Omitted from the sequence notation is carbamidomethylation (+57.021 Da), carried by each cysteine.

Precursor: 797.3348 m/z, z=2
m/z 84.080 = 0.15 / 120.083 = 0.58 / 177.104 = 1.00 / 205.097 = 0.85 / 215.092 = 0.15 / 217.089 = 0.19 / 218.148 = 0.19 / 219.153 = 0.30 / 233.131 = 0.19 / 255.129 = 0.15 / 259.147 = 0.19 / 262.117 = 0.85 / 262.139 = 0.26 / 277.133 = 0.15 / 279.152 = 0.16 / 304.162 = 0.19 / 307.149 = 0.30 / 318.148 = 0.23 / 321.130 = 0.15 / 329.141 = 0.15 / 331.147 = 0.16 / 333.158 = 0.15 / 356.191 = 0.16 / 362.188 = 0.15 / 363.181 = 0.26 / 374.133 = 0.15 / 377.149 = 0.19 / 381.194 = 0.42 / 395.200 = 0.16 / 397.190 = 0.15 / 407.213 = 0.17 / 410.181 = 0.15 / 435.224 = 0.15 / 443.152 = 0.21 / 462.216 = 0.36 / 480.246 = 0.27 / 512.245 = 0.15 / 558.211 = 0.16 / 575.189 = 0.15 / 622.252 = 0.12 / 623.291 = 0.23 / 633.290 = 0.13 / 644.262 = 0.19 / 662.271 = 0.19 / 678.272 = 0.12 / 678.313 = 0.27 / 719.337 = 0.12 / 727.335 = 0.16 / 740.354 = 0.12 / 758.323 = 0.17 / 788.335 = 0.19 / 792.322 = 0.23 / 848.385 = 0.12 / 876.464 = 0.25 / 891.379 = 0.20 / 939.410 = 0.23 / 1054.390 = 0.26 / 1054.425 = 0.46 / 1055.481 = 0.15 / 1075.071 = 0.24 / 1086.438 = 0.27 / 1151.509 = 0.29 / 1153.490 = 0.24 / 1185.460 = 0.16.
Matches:
1. LGM(+15.99)SADPNNEDATDK (confidence 0.90)
Molecular formula: C62H100N18O29S
Precursor error: -4.6 ppm
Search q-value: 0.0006
Neutral mass: 1592.655 Da
Fragment annotation:
y2	262.139
y3	363.181
b3	318.148
y7	792.322
precursor-H2O++	788.335
immonium K-NH3	84.080

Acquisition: The material is from Homo sapiens. The enzyme used for digestion was trypsin. Instrument = TripleTOF 5600.